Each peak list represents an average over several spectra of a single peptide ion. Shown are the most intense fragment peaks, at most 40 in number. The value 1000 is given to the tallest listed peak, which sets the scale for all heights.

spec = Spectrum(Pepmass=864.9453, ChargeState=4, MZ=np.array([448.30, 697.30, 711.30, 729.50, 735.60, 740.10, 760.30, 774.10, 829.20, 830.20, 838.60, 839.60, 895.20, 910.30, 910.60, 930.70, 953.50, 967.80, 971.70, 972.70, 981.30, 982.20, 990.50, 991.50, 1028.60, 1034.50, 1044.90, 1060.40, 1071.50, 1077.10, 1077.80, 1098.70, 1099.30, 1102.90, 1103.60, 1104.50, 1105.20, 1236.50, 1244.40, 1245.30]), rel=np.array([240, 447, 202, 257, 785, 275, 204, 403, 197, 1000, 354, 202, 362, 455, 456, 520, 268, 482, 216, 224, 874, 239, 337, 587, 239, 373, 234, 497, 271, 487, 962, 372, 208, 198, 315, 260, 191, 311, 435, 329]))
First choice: QVEEAGDKLPADDKTAIESALTALETALKGEDK, probability 99%
PTMs: none; Chemical formula: C147H246N38O57; Calculated monoisotopic mass: 3455.7519 Da; Bond coverage: 15 of 32; From protein: Chaperone protein DnaK (dnaK, P0A6Y8); Position in protein: 549-581; Order not shown by the fragments: Q1-E3, G6-D7, K8-L9, P10-D12, E18-A23, E25-T26, A27-K29, G30-K33
Assignments: y4+ at 448.30, y7+ at 760.30, y9+ at 990.50, y10+ at 1103.60, y16++ at 838.60, y17++ at 895.20, y18++ at 930.70, y19++ at 981.30, y20++ at 1044.90, y20+++ at 697.30, y21++ at 1102.90, y21+++ at 735.60, y24++ at 1244.40, y26+++ at 910.30, y28+++ at 967.80, y29+++ at 991.50, y30+++ at 1034.50, b7-H2O+ at 711.30, b9-NH3+ at 953.50, b7+ or y21-H2O+++ at 729.50, y22+++ or y15++ at 774.10, y10+ M+1 at 1104.50

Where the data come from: Organism: Escherichia coli. Fragmentation = CID. Fragment masses are of low resolution, good to about 0.5 m/z.